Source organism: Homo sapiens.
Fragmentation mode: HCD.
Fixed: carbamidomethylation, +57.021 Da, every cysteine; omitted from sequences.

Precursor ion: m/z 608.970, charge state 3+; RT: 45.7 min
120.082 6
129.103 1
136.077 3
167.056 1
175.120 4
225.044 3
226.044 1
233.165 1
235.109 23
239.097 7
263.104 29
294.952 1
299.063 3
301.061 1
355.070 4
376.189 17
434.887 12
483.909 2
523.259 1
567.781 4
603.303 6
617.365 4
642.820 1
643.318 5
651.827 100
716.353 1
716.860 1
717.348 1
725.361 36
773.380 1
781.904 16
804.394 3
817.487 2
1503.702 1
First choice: DFLFPASSRPSGSETAR
Match confidence: very likely
PTMs: none
Elemental formula: C79H121N23O27
Theoretical neutral mass: 1823.8802 Da
Bonds covered: 7 of 16
From protein: Protein c-Fos (FOS, P01100)
Residues: 271-287
Measured neutral mass: 1823.888 Da
Fragment ions: 175.120 -> y1 | 804.394 -> y8 | 567.781 -> y11++ | 651.827 -> y13++ | 725.361 -> y14++ | 483.909 -> y14+++ | 781.904 -> y15++ | 263.104 -> b2 | 376.189 -> b3 | 523.259 -> b4 | 603.303 -> b11++ | 642.820 -> y13-H2O++ | 643.318 -> y13-NH3++ | 716.353 -> y14-H2O++ | 235.109 -> a2 | 120.082 -> imm(F) | 716.860 -> y14-H2O++ isotope